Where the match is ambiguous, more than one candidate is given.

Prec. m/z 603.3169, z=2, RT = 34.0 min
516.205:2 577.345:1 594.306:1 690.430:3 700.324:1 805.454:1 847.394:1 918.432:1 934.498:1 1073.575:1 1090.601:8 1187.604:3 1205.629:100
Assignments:
577.345  y5
690.430  y6 +L
805.454  y7 +D
934.498  y8 +E
1090.601  y9 +R
516.205  b4
700.324  b6 +LA
847.394  b7 +F
918.432  b8 +A
1073.575  y9-NH3
594.306  p-H2O²⁺
1205.629  p
Possible sequences:
1) DREDLAFALR (prob. 99%)
Mods: none | Calculated monoisotopic mass: 1204.6200 Da | Mass error: -0.7 ppm | Explained intensity: 98% | From protein: Pyruvate kinase (CCNA_02130, A0A0H3C915) | Residues whose order the peaks leave open: L9-R10

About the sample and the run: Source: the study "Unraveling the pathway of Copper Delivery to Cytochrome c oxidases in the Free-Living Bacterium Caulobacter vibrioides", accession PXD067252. Biological source: Caulobacter vibrioides NA1000. Recorded for this sample: strain: NA1000; material: whole cells. Cleavage enzyme: trypsin. The measurements were made on timsTOF Pro.